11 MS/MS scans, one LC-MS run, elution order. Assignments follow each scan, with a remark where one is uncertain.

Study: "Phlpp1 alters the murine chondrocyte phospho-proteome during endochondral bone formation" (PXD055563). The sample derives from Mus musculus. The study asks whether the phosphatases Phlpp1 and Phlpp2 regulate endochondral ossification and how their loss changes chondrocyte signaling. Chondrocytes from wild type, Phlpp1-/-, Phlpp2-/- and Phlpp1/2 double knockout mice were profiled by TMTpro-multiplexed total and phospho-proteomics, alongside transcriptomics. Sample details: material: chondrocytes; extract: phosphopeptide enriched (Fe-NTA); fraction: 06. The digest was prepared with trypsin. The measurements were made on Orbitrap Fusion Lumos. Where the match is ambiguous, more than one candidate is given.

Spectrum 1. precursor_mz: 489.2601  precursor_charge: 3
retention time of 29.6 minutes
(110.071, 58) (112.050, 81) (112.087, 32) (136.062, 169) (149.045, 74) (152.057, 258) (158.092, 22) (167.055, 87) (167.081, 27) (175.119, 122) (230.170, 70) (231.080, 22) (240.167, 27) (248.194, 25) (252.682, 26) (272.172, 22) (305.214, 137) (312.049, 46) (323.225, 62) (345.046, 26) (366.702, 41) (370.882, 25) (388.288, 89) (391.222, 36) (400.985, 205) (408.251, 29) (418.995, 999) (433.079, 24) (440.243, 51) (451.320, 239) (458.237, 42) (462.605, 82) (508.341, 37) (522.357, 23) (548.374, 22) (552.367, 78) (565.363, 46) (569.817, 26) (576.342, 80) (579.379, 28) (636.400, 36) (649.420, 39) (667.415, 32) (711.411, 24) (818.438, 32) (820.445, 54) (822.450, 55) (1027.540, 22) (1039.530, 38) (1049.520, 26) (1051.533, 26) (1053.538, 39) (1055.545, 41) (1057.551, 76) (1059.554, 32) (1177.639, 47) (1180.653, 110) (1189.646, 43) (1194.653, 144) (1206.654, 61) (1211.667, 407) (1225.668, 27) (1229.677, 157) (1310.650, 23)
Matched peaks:
451.320  y1
522.357  y2
579.379  y3
636.400  y4
576.342  b2
366.702  b4-98^2
112.087  immonium R-17
305.214  tag ion
Peptide call: (tmtpro)-RDSS(ph)GGAK(tmtpro) (uncertain) or (tmtpro)-RDS(ph)SGGAK(tmtpro) (outside chance)
Measured neutral mass: 1464.758 Da

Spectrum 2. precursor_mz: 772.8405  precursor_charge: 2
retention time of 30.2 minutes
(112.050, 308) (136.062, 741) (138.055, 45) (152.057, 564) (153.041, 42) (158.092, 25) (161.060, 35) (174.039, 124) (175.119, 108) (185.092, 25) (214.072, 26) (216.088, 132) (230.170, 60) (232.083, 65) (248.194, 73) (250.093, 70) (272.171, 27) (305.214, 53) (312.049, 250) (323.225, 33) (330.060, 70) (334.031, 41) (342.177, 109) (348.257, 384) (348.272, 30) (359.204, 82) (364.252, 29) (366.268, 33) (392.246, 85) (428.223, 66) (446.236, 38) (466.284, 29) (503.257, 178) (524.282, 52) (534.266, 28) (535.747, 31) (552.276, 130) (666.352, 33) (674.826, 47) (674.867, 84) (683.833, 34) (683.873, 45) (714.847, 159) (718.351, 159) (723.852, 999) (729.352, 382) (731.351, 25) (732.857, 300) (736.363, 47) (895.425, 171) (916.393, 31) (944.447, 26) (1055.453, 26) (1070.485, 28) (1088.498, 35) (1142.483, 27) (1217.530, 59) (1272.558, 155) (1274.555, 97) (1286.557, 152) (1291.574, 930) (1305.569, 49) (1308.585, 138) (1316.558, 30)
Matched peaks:
175.119  y1
359.204  y3
446.236  y4
503.257  y5
729.352  y7
392.246  b1
552.276  b2
158.092  y1-17
342.177  y3-17
428.223  y4-18
895.425  y9-98
1055.453  y10-98
534.266  b2-18
718.351  b4-98
944.447  b6-98
1088.498  b8-98
364.252  a1
524.282  a2
723.852  p-98^2
305.214  tag ion
Peptide call: (tmtpro)-SC(cam)PS(ph)PEGSPSR (secure)
Monoisotopic mass: 1543.6663 Da
Matched intensity: 33%
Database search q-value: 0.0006
Measured neutral mass: 1543.666 Da
Order not shown by the fragments: P3-S4, P5-E6, P9-S10

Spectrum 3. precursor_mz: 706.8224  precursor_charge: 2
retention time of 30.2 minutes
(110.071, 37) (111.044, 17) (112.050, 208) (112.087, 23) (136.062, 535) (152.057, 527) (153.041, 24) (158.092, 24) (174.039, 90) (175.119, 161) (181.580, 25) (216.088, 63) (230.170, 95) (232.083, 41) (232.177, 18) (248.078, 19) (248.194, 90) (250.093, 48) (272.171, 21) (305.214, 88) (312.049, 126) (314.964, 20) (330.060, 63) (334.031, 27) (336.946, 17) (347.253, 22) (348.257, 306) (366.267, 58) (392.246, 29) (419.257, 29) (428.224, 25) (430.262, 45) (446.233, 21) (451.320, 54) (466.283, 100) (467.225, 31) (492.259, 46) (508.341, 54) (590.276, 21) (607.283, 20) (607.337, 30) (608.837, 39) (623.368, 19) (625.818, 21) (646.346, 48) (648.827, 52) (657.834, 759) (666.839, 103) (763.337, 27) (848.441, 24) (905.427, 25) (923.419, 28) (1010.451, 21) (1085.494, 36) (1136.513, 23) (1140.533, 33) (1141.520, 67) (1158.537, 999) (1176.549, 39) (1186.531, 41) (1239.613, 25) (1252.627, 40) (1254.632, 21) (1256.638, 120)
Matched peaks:
175.119  y1
467.225  y3
392.246  b1
607.337  b3
158.092  y1-17
607.283  y5-98
923.419  y8-98
848.441  b6-98
1140.533  b8-98
657.834  p-98^2
112.087  immonium R-17
305.214  tag ion
Peptide call: (tmtpro)-SSQTAS(ph)YER (favoured) or (tmtpro)-SSQT(ph)ASYER (outside chance)
Measured neutral mass: 1411.630 Da

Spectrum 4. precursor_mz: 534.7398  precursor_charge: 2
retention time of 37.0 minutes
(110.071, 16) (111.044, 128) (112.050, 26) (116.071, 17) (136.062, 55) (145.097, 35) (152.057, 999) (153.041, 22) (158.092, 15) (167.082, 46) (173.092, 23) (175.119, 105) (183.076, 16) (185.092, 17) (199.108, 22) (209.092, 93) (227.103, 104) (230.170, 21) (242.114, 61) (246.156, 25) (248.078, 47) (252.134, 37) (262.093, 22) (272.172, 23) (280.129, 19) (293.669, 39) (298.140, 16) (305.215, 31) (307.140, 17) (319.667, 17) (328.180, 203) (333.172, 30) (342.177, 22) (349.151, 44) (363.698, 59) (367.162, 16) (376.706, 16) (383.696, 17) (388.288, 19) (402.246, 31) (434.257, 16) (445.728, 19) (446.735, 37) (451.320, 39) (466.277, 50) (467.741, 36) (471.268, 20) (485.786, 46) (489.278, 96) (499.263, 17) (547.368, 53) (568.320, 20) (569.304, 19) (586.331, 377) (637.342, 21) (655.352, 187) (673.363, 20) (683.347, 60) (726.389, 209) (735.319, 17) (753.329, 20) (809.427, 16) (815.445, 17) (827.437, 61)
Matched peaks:
175.119  y1
402.246  y3
489.278  y4
586.331  y5
293.669  y5^2
753.329  y6
158.092  y1-17
471.268  y4-18
568.320  y5-18
569.304  y5-17
655.352  y6-98
735.319  y6-18
328.180  y6-98^2
726.389  y7-98
363.698  y7-98^2
827.437  y8-98
227.103  b2-18
298.140  b3-18
116.071  a1
Peptide call: (ac)-TTAS(ph)PSQVR (secure)
Monoisotopic mass: 1067.4649 Da
Matched intensity: 40%
Measured neutral mass: 1067.465 Da
Order not shown by the fragments: T1-A3, Q7-V8

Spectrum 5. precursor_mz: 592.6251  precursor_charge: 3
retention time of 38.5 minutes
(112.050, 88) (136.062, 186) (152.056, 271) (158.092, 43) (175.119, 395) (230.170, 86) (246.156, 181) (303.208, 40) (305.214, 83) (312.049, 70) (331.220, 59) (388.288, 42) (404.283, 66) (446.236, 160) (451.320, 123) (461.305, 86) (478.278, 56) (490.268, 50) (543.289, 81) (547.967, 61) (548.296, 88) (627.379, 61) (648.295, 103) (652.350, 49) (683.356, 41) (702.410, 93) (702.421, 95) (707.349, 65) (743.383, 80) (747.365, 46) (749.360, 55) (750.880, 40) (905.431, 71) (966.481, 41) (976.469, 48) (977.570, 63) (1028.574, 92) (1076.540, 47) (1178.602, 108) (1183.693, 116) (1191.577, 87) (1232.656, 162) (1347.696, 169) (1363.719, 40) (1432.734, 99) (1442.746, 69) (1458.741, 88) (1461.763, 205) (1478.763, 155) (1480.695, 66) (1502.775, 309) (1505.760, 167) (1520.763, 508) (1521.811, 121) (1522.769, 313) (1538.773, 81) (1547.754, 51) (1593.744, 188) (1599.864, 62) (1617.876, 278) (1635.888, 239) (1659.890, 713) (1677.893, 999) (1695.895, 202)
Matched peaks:
175.119  y1
246.156  y2
446.236  y4
648.295  y6
747.365  y7
905.431  y9
976.469  y10
158.092  y1-17
702.421  b4-98
1232.656  b10-98
652.350  b11-98^2
1432.734  b12-98
305.214  tag ion
Peptide call: (tmtpro)-RTAS(ph)AGTVSDAEAR (probable) or (tmtpro)-RT(ph)ASAGTVSDAEAR (outside chance)
Monoisotopic mass: 1774.8535 Da
Matched intensity: 17%
Measured neutral mass: 1774.853 Da
Order not shown by the fragments: R1-S4, G6-T7, S9-D10, A11-E12

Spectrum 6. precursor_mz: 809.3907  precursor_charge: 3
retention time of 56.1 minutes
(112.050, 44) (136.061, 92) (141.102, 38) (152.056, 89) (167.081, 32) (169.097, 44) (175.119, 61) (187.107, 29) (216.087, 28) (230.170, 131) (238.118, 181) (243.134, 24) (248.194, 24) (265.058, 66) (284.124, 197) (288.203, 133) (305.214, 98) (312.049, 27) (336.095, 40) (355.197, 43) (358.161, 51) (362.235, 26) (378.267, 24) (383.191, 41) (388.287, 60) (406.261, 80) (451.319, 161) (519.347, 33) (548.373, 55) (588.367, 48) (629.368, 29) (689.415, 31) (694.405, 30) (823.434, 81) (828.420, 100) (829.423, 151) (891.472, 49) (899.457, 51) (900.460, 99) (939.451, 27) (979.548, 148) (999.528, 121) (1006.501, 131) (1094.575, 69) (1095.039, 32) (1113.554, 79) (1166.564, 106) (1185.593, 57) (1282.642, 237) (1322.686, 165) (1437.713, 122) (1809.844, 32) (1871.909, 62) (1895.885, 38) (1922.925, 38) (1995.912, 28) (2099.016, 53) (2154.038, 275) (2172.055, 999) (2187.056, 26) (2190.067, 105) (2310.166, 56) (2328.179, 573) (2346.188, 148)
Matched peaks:
451.319  y1
694.405  y3
979.548  y5
1094.575  y6
1322.686  y8
1437.713  y9
406.261  b1
519.347  b2
1809.844  y13-98
1922.925  y14-98
588.367  b3-98
689.415  b4-98
891.472  b6-98
1006.501  b7-98
378.267  a1
305.214  tag ion
Peptide call: (tmtpro)-TLS(ph)TSDDVEDRENEK(tmtpro) (favoured) or (tmtpro)-TLST(ph)SDDVEDRENEK(tmtpro) (outside chance) or (tmtpro)-TLSTS(ph)DDVEDRENEK(tmtpro) (outside chance)
Measured neutral mass: 2425.150 Da

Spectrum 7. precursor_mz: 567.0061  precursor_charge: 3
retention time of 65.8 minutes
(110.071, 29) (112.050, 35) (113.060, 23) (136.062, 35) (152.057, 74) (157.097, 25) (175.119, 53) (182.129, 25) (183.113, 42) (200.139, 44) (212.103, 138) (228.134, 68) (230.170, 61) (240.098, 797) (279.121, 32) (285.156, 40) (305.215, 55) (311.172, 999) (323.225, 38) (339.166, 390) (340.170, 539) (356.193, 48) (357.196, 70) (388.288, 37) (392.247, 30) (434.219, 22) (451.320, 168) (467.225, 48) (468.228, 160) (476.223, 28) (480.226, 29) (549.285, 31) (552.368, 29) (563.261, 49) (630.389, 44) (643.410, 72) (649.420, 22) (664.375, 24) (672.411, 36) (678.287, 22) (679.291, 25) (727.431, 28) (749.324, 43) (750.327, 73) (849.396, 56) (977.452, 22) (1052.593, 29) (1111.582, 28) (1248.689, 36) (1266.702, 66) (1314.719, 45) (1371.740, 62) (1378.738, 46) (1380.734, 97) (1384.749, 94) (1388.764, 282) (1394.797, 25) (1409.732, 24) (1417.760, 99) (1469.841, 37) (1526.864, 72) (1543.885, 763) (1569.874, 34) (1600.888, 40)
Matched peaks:
451.320  y1
727.431  y3
1052.593  y6
392.247  b1
1248.689  b8
630.389  b3-17
305.215  tag ion
Peptide call: (tmtpro)-SVRPVEFEK(tmtpro) (probable)
Monoisotopic mass: 1697.9962 Da
Matched intensity: 6%
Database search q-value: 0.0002
Measured neutral mass: 1697.996 Da
Order not shown by the fragments: V2-R3, P4-E6, F7-E8

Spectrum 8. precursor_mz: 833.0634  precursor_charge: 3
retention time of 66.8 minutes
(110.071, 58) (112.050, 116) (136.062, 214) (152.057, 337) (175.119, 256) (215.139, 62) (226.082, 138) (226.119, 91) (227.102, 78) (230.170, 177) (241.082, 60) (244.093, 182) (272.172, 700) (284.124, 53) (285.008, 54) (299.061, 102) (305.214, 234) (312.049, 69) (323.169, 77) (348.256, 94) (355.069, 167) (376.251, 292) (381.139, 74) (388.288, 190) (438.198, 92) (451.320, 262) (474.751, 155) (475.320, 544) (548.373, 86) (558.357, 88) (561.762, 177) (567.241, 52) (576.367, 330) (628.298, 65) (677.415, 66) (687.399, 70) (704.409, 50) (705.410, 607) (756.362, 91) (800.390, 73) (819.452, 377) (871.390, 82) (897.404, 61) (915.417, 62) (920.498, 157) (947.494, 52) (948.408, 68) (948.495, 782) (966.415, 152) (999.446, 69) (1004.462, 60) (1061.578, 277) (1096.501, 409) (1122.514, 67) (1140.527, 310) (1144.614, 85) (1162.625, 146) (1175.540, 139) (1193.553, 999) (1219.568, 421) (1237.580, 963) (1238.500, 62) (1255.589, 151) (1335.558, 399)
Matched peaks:
175.119  y1
272.172  y2
1238.500  y10
1335.558  y11
376.251  b1
475.320  b2
576.367  b3
705.410  b4
819.452  b5
948.495  b6
1061.578  b7
1162.625  b8
915.417  y8-98
1140.527  y10-98
1237.580  y11-98
558.357  b3-18
687.399  b4-18
1144.614  b8-18
348.256  a1
548.373  a3
677.415  a4
920.498  a6
215.139  int. LT
226.082  int. EN-18
226.119  int. PQ
244.093  int. EN
323.169  int. PPQ
438.198  int. PPQD
567.241  int. PPQDE
305.214  tag ion
Peptide call: (tmtpro)-AVTENELTPPQDETQTS(ph)PR (favoured) or (tmtpro)-AVTENELTPPQDET(ph)QTSPR (outside chance) or (tmtpro)-AVTENELTPPQDETQT(ph)SPR (outside chance)
Measured neutral mass: 2496.168 Da

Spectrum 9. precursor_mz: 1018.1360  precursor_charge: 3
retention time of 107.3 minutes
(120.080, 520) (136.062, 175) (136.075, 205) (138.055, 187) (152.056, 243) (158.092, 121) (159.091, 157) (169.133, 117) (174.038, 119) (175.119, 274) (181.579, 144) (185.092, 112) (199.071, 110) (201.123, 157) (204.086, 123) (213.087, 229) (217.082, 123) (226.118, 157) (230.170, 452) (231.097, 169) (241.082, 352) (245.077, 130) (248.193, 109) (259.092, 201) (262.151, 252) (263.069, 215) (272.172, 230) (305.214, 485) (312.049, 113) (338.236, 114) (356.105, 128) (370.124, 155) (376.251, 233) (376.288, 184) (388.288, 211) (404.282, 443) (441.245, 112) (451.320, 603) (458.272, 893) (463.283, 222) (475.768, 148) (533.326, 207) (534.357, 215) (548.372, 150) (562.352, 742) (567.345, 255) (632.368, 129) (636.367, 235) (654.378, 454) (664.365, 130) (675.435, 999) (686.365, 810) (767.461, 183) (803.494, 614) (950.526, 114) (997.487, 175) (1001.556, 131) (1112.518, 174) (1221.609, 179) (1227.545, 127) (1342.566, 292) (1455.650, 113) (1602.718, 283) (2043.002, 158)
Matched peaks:
175.119  y1
262.151  y2
458.272  y4
686.365  y6
376.251  b1
463.283  b2
562.352  b3
675.435  b4
803.494  b5
950.526  b6
158.092  y1-17
441.245  y4-17
997.487  y9-98
1112.518  y10-98
1227.545  y11-98
1342.566  y12-98
1455.650  y13-98
1602.718  y14-98
1001.556  b7-64
1221.609  b9-18
534.357  a3
201.123  int. SI
226.118  int. QP
263.069  int. M(ox)D
120.080  immonium F
305.214  tag ion
Peptide call: (tmtpro)-ASVLQM(ox)DSSIFLDDDS(ph)NQPMPVSR (secure)
Monoisotopic mass: 3051.3891 Da
Matched intensity: 53%
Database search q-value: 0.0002
Measured neutral mass: 3051.386 Da
Order not shown by the fragments: D7-Q18, P19-M20, P21-V22

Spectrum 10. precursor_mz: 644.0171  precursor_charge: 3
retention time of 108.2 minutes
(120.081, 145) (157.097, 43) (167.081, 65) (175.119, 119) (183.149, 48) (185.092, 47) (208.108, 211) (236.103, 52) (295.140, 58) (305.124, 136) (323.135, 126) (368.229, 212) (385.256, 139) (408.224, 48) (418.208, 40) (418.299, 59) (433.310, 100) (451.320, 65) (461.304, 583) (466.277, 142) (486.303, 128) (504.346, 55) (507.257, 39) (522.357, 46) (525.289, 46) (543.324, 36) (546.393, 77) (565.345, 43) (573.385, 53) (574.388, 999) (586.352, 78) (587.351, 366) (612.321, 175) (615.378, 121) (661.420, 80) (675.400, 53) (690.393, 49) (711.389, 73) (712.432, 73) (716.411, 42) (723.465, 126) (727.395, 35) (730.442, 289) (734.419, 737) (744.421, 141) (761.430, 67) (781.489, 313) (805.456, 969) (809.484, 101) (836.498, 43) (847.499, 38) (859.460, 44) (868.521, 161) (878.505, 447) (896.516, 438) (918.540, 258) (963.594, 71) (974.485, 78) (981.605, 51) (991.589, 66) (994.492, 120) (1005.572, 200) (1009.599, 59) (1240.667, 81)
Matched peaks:
175.119  y1
385.256  y3
486.303  y4
587.351  y5
734.419  y6
805.456  y7
918.540  y8
1005.572  y9
461.304  b2
574.388  b3
661.420  b4
368.229  y3-17
716.411  y6-18
730.442  b5-98
994.492  b7-18
433.310  a2
546.393  a3
157.097  int. PS-28
167.081  int. PS-18
185.092  int. PS
120.081  immonium F
Peptide call: (tmtpro)-GVLSS(ph)PSLAFTTPIR (secure)
Monoisotopic mass: 1929.0297 Da
Matched intensity: 57%
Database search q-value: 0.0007
Measured neutral mass: 1929.029 Da
Order not shown by the fragments: G1-V2, S5-P6, P13-I14

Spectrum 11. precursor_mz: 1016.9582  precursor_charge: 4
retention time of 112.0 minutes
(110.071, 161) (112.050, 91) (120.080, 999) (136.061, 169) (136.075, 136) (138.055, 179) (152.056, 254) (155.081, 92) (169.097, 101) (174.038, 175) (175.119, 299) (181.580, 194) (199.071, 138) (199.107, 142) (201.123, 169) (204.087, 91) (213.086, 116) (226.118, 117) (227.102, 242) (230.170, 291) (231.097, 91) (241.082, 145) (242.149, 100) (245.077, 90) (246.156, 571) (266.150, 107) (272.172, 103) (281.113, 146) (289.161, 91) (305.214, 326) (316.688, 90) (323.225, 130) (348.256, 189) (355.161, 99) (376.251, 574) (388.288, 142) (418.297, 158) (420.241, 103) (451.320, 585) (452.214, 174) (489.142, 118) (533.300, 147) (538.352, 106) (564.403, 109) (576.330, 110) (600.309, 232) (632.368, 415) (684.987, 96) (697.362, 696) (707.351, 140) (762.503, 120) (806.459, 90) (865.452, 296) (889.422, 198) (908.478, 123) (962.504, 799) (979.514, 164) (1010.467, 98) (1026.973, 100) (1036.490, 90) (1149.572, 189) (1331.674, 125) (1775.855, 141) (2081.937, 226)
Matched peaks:
175.119  y1
246.156  y2
600.309  y6
697.362  y7
865.452  y9
962.504  y10
376.251  b1
889.422  b6
1036.490  b7
1149.572  b8
1331.674  b10-98
348.256  a1
169.097  int. PA
199.107  int. PE-28
227.102  int. PE
242.149  int. LQ
266.150  int. PPA
355.161  int. PAAD
452.214  int. PPAAD
110.071  immonium H
120.080  immonium F
305.214  tag ion
Peptide call: (tmtpro)-APEGDDFLS(ph)LHADS(ph)DGEGALQVDLGEPPAPPAADAR (probable)
Monoisotopic mass: 4063.8050 Da
Matched intensity: 51%
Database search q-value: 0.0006
Measured neutral mass: 4063.804 Da
Order not shown by the fragments: P2-D6, S9-E26, P28-A29, P31-D34